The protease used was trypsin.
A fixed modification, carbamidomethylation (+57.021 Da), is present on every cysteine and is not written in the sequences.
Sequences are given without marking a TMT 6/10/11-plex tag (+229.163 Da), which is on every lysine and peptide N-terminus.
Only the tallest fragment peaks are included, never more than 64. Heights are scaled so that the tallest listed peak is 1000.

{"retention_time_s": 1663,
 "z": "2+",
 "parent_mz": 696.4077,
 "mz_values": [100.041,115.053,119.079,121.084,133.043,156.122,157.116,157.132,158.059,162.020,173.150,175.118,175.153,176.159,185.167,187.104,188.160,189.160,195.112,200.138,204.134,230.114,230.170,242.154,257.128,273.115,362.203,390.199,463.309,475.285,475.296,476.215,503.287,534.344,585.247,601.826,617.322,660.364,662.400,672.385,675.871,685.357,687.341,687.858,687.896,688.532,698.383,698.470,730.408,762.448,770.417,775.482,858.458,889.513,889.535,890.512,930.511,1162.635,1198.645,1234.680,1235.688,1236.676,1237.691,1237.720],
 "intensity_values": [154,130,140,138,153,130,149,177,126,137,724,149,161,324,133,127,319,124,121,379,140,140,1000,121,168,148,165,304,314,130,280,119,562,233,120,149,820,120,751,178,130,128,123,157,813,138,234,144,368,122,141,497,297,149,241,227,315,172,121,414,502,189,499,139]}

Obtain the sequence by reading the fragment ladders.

Precursor m/z 696.4077 at 2+ works out to 1390.801 Da neutral mass.

Reading the y ions from the C-terminus, with water plus a proton (19.018) as the start:
y2 463.309: +444.291 = a gap (could be K(+229.16) + S, in either order)
y3 534.344: +71.035 = A
y4 662.400: +128.056 = Q
y5 775.482: +113.082 = L/I
y6 889.535: +114.053 = N
Interval from the last y ion to the full peptide (MH+): 502.27 = a gap (could be C(+57.02) + L/I, or S + W, after taking off the terminal +229.16, in either order)

b ladder, starting at 1.007 for a proton, read from the N-terminus:
b1 390.199: +389.192 = C(+57.02) with the terminal +229.16
b2 503.287: +113.088 = L/I
b3 617.322: +114.035 = N
b4 730.408: +113.086 = L/I
b5 858.458: +128.050 = Q
Last b -> MH+ - H2O (whole peptide): 515.34 = a gap of unknown composition

What the steps support is CLNLQA<444.291>; they leave the rest open. L stands for leucine or isoleucine, which have the same mass.

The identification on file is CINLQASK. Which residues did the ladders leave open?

SK[TMT6plex] accounts for the 444.291 gap (calc. 444.290).
Calculated mass 1390.801 Da; observed 1390.801 Da.

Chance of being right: 0.99
Peak annotations: whole tag at 230.170; b3 at 617.322; p-NH3 2+ at 687.896; y4 at 662.400; b2 at 503.287; y5 at 775.482; b4 at 730.408; y2 at 463.309; b1 at 390.199; b5 at 858.458; y6 at 889.535; y3 at 534.344; a1 at 362.203; imm. C(cam) at 133.043; a2 at 475.285